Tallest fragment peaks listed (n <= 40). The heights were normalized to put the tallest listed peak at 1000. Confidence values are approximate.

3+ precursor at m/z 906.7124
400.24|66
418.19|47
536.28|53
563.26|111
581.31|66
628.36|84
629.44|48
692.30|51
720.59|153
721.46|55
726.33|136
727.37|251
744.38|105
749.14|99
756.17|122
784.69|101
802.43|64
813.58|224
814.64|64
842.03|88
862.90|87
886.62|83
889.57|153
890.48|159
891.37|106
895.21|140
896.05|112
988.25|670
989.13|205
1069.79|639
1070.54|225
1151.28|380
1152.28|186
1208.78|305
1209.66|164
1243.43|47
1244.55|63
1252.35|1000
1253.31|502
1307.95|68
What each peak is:
400.24,b4-H2O
418.19,b4
563.26,b5-H2O
581.31,b5
628.36,y5
692.30,y11(2+)
720.59,y12(2+)
726.33,b6-H2O
727.37,y6
744.38,b6
756.17,y13(2+)
813.58,y14(2+)
890.48,y7
891.37,y7+i
988.25,y16(2+)
1069.79,y17(2+)
1151.28,y18(2+)
1208.78,y19(2+)
1252.35,y20(2+)
Best candidate: NTSDYYYE(+57.02)DAGSNQYYVTQHDK - low; or NTSDYYYED(+57.02)AGSNQYYVTQHDK - very low
Localization is not certain.

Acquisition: The sample was taken from Saccharomyces cerevisiae. The sample: material: Snf2-GFP affinity purification; extract: GFP nanobody pull-down, in-gel trypsin digest. The peptides come from proteins digested with trypsin. MS instrument: Orbitrap Fusion. Fragments were measured at unit resolution, so match them within 0.5 m/z.